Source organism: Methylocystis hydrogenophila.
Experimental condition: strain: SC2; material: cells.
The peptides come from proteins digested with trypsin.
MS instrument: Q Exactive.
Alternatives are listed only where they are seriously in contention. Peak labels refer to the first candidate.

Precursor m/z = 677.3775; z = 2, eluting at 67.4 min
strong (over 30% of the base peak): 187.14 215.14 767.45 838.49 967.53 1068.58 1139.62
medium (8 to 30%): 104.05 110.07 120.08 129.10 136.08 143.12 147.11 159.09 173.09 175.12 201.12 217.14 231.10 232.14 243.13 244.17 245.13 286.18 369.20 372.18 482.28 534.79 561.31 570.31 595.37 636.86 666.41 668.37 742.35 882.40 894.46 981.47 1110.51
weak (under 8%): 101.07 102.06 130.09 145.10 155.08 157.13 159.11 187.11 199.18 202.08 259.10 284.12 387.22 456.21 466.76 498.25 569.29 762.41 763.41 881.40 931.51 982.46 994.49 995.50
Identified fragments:
imm(E): 102.06
imm(H): 110.07
internal AT-CO: 145.10
internal AT-H2O: 155.08
internal AT: 173.09
y1: 175.12
a2: 187.14
b2: 215.14
internal TE: 231.10
y2: 232.14
b3: 286.18
y3: 369.20
b4: 387.22
y4: 482.28
b5-H2O: 498.25
y10²⁺: 534.79
y11-H2O²⁺: 561.31
b6-H2O: 569.29
y11²⁺: 570.31
y5: 595.37
y6: 666.41
p-H2O²⁺: 668.37
y7: 767.45
y8: 838.49
y9: 967.53
y10: 1068.58
y11: 1139.62
Best match: TLATEATALIHGR
Assignment confidence: very strong
Could also be: nothing close
Modifications: none
Molecular formula: C58H100N18O19
Explained intensity: 65%
Bond coverage: 11 of 12
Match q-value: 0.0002
Observed mass: 1352.740 Da